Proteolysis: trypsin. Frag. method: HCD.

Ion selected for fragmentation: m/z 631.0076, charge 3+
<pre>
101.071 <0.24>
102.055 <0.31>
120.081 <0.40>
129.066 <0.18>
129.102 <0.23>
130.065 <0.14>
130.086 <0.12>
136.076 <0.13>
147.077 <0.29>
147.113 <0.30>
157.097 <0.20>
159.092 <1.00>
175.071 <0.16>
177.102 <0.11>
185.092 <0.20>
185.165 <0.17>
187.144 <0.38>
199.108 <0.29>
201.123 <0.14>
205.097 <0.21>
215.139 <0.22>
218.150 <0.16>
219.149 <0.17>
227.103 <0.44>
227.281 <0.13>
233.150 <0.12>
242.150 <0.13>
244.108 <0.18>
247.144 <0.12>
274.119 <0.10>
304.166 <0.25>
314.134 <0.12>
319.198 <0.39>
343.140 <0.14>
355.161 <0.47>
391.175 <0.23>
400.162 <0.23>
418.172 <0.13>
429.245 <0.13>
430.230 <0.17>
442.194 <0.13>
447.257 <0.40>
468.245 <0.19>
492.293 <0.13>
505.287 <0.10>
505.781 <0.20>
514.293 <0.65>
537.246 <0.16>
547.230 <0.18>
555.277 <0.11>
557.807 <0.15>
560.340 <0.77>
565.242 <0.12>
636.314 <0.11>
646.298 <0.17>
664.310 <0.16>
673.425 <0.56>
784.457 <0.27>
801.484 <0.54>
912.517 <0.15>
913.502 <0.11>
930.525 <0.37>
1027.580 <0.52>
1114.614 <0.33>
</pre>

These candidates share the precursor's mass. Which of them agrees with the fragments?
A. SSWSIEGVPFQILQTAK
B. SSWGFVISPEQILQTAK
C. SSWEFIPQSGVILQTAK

Final answer: B, SSWGFVISPEQILQTAK.

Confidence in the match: 99%
What each peak is: 147.113 -> y(1); 218.150 -> y(2); 319.198 -> y(3); 447.257 -> y(4); 560.340 -> y(5); 673.425 -> y(6); 801.484 -> y(7); 930.525 -> y(8); 1027.580 -> y(9); 514.293 -> y(9)++; 1114.614 -> y(10); 557.807 -> y(10)++; 175.071 -> b(2); 418.172 -> b(4); 565.242 -> b(5); 664.310 -> b(6); 129.102 -> y(1)-H2O; 130.086 -> y(1)-NH3; 201.123 -> y(2)-NH3; 429.245 -> y(4)-H2O; 430.230 -> y(4)-NH3; 784.457 -> y(7)-NH3; 912.517 -> y(8)-H2O; 913.502 -> y(8)-NH3; 505.287 -> y(9)-H2O++; 505.781 -> y(9)-NH3++; 343.140 -> b(3)-H2O; 400.162 -> b(4)-H2O; 547.230 -> b(5)-H2O; 646.298 -> b(6)-H2O; 147.077 -> a(2); 537.246 -> a(5); 636.314 -> a(6); 157.097 -> int SP-CO; 177.102 -> int GF-CO; 185.092 -> int SP; 199.108 -> int PE-CO; 205.097 -> int GF; 219.149 -> int FV-CO; 227.103 -> int PE; 242.150 -> int QI; 244.108 -> int WG; 247.144 -> int FV; 274.119 -> int SW; 304.166 -> int GFV; 314.134 -> int SPE; 355.161 -> int PEQ; 391.175 -> int WGF; 442.194 -> int SPEQ; 468.245 -> int PEQI; 101.071 -> immonium Q; 102.055 -> immonium E; 120.081 -> immonium F; 159.092 -> immonium W